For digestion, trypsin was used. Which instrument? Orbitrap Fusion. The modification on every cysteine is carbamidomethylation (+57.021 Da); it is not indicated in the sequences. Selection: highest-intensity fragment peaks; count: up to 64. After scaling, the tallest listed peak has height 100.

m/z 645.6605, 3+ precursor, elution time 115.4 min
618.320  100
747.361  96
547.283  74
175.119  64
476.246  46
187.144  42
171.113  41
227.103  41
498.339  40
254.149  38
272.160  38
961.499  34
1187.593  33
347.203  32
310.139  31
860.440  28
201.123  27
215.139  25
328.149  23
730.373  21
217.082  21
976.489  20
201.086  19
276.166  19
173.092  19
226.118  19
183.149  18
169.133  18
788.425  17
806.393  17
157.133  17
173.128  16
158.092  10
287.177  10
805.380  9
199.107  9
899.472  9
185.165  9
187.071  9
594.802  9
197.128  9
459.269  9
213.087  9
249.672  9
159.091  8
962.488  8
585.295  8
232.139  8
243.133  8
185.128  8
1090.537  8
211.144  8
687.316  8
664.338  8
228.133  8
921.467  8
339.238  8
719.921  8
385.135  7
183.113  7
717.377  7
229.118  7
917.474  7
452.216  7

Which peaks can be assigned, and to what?
175.119: y1 +R, 276.166: y2 +T, 347.203: y3 +A, 476.246: y4 +E, 547.283: y5 +A, 618.320: y6 +A, 747.361: y7 +E, 860.440: y8 +L, 961.499: y9 +T, 1090.537: y10 +E, 1187.593: y11 +P, 171.113: b2 +GL, 272.160: b3 +T, 158.092: y1-NH3, 585.295: y11-H2O²⁺, 254.149: b3-H2O, 730.373: b7-H2O, 173.092: int. AT, 173.128: int. IS-CO, 183.113: int. IS-H2O, 187.144: int. LT-CO, 197.128: int. LT-H2O, 199.107: int. PE-CO, 201.086: int. EA, 201.123: int. IS, 215.139: int. LT, 217.082: int. SE, 227.103: int. PE, 243.133: int. LE, 310.139: int. PET-H2O, 328.149: int. PET

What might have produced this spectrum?
GLTISEFPETLEAAEATR
Posterior probability: 99%